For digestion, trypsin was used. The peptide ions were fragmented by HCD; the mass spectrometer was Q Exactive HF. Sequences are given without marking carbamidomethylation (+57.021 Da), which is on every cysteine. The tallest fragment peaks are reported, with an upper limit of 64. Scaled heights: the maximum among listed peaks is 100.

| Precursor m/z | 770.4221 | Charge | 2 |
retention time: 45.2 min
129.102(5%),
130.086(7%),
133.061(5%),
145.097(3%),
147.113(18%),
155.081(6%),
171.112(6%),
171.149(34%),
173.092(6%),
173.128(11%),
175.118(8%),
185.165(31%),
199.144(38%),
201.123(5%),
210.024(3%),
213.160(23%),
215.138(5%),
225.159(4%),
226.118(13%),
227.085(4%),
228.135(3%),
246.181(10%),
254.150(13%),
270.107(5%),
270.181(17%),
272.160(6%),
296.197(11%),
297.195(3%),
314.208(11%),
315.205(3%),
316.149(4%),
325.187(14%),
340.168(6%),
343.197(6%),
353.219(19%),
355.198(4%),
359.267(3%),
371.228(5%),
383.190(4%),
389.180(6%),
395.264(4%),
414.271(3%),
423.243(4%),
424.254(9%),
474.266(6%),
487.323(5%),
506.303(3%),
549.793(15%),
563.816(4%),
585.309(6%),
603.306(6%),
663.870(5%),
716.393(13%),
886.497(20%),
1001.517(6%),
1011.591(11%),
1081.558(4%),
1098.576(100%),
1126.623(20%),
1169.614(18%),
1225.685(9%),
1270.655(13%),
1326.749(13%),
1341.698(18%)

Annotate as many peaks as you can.
175.118 = y1 +R, 474.266 = y4 +AVE, 603.306 = y5 +E, 716.393 = y6 +I, 886.497 = y8 +GI, 1001.517 = y9 +D, 1098.576 = y10 +P, 549.793 = y10(2+), 1169.614 = y11 +A, 585.309 = y11(2+), 1270.655 = y12 +T, 1341.698 = y13 +A, 199.144 = b2 +VV, 270.181 = b3 +A, 371.228 = b4 +T, 1081.558 = y10-NH3, 353.219 = b4-H2O, 424.254 = b5-H2O, 171.149 = a2, 145.097 = internal AT-CO, 155.081 = internal AT-H2O, 171.112 = internal VA, 173.092 = internal AT, 254.150 = internal VAT-H2O, 270.107 = internal PDG, 272.160 = internal VAT, 343.197 = internal VATA, 383.190 = internal PDGI

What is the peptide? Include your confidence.
1) VVATAPDGIIEAVER, probability 99%